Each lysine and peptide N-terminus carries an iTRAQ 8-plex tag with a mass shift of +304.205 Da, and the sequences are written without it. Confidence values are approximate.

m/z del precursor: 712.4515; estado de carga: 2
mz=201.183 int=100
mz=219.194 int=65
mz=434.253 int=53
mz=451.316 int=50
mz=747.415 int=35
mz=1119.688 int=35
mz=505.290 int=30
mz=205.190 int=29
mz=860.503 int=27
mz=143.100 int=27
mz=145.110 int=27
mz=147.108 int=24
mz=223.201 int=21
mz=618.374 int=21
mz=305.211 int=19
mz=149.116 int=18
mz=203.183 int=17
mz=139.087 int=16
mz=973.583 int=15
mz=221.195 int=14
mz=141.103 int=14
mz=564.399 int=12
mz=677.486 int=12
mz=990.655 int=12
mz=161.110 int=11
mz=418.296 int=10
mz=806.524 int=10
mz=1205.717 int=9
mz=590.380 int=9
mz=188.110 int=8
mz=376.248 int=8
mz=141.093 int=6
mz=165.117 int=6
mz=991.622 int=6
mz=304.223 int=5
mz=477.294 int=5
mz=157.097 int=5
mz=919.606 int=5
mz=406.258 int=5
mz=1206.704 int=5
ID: EALELLK, 0.50; else EALELIK, 0.50
Mass alone cannot separate the I and L versions.
Ion assignments for the first candidate:
mz=201.183 int=100 <?>
mz=219.194 int=65 <?>
mz=434.253 int=53 <b1>
mz=451.316 int=50 <y1>
mz=747.415 int=35 <b4>
mz=1119.688 int=35 <?>
mz=505.290 int=30 <b2>
mz=205.190 int=29 <?>
mz=860.503 int=27 <b5>
mz=143.100 int=27 <?>
mz=145.110 int=27 <?>
mz=147.108 int=24 <?>
mz=223.201 int=21 <?>
mz=618.374 int=21 <b3>
mz=305.211 int=19 <tag ion>
mz=149.116 int=18 <?>
mz=203.183 int=17 <?>
mz=139.087 int=16 <?>
mz=973.583 int=15 <b6>
mz=221.195 int=14 <?>
mz=141.103 int=14 <?>
mz=564.399 int=12 <y2>
mz=677.486 int=12 <y3>
mz=990.655 int=12 <y6>
mz=161.110 int=11 <?>
mz=418.296 int=10 <?>
mz=806.524 int=10 <y4>
mz=1205.717 int=9 <?>
mz=590.380 int=9 <a3>
mz=188.110 int=8 <?>
mz=376.248 int=8 <?>
mz=141.093 int=6 <?>
mz=165.117 int=6 <?>
mz=991.622 int=6 <?>
mz=304.223 int=5 <?>
mz=477.294 int=5 <a2>
mz=157.097 int=5 <?>
mz=919.606 int=5 <y5>
mz=406.258 int=5 <a1>
mz=1206.704 int=5 <?>

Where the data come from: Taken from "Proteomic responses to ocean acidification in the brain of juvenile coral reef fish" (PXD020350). In terms of species, the sample is from Acanthochromis polyacanthus. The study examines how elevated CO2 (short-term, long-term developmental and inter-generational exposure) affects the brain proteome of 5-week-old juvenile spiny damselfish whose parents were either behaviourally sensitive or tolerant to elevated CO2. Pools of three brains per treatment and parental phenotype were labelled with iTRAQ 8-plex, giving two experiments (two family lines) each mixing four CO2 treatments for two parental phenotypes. Recorded for this sample: material: whole brain; time: juvenile, 5 weeks old; extract: protein, tryptic peptides, SCX fractionated; mixed channels: control and elevated CO2 (short-term, long-term, inter-generational) for sensitive and tolerant parental phenotypes. The digestion used trypsin. Instrument: Q Exactive HF.